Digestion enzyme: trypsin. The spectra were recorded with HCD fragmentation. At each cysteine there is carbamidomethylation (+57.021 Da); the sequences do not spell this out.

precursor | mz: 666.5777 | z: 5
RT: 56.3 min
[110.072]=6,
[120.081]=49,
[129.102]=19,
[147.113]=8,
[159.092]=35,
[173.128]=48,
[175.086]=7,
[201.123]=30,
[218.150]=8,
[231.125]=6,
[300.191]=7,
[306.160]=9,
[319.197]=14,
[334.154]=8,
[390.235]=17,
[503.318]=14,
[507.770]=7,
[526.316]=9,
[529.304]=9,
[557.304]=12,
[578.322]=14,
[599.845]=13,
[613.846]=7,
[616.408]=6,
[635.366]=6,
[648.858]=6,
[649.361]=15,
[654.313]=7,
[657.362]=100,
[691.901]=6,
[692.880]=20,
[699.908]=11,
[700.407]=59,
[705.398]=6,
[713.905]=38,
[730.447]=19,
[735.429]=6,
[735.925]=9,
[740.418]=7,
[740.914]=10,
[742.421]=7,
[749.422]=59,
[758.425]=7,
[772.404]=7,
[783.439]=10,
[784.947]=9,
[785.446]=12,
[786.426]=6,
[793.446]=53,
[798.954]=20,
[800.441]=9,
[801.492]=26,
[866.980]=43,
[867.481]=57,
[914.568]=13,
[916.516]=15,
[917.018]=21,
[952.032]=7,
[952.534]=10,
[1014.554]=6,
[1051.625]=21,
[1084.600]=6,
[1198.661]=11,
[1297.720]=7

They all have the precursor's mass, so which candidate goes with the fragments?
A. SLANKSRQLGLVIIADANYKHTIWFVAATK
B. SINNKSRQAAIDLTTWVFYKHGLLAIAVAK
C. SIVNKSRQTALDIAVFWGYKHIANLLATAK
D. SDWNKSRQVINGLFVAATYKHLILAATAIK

SIVNKSRQTALDIAVFWGYKHIANLLATAK, option C.

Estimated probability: 99%
Fragment assignments: 657.36 b12++ | 749.42 b14++ | 700.41 y13++ | 867.48 y15++ M+1 | 793.45 y14++ | 120.08 Imm-F | 173.13 a2 | 866.98 y15++ | 713.91 b13++ | 159.09 Imm-W | 201.12 b2 | 917.02 y16++ M+1 | 1051.63 y10 | 798.95 b15++ | 730.45 y7 | 129.10 y1-H2O | 390.24 y4 | 916.52 y16++ | 503.32 y5 | 578.32 y15+++ | 319.20 y3 | 914.57 y9 | 599.85 b11++ | 952.53 y17++ M+1 | 740.91 b14-NH3++ | 526.32 y10++ | 529.30 y14+++ | 306.16 int FW-CO | 147.11 y1 | 218.15 y2 | 334.15 int FW | 952.03 y17++ | 740.42 b14-H2O++ | 300.19 b3 | 705.40 b13-NH3++ | 616.41 y6 | 110.07 Imm-H